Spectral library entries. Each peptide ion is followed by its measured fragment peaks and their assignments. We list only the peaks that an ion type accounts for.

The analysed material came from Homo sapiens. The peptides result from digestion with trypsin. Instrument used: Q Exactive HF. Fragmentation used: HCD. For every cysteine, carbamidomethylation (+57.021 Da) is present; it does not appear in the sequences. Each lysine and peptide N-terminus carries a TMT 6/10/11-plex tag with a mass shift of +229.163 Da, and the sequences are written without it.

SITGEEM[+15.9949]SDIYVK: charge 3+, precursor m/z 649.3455
136.076/57 <immonium Y> | 230.170/80 <intact tag> | 317.202/18 <b1> | 376.275/100 <y1> | 430.286/28 <b2> | 475.344/72 <y2>
531.334/43 <b3> | 588.356/33 <b4> | 638.408/79 <y3> | 689.404/24 <a5> | 717.398/73 <b5> | 751.491/14 <y4>
818.445/15 <a6> | 846.441/59 <b6> | 1131.536/17 <b9-CH4SO>
Reliability: 99%

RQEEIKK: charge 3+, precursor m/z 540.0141
230.170/100 <intact tag> | 376.276/29 <y1> | 386.271/11 <b1> | 423.812/9 <y3^2+> | 534.338/32 <precursor-NH3^3+> | 643.374/8 <b3>
755.389/8 <b4-NH3> | 772.415/8 <b4>
Reliability: 95%

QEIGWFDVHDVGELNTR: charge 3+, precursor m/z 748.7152
110.072/100 <immonium H> | 120.081/38 <immonium F> | 158.092/7 <y1-NH3> | 159.092/36 <immonium W> | 175.119/16 <y1> | 230.170/43 <intact tag>
237.135/12 <internal VH> | 244.108/8 <internal GW> | 253.093/26 <internal HD> | 330.234/7 <a1> | 352.161/11 <internal DVH> | 358.229/17 <b1>
373.183/6 <y3-NH3> | 459.276/9 <a2> | 487.271/50 <b2> | 503.294/17 <y4> | 520.760/6 <y9^2+> | 572.361/7 <a3>
600.356/28 <b3> | 657.377/53 <b4> | 689.357/29 <y6> | 788.426/50 <y7> | 815.461/19 <a5> | 843.456/24 <b5>
903.453/44 <y8> | 990.523/6 <b6> | 1040.512/12 <y9> | 1105.552/40 <b7>
Reliability: 99%

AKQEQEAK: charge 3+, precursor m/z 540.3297
230.170/100 <intact tag> | 273.212/15 <a1> | 301.207/16 <b1> | 376.276/19 <y1> | 447.313/28 <y2> | 458.286/18 <b4^2+>
522.316/13 <b5^2+> | 576.355/15 <y3> | 586.837/12 <b6^2+> | 687.386/7 <y4-NH3> | 704.413/11 <y4> | 833.456/13 <y5>
Reliability: 99%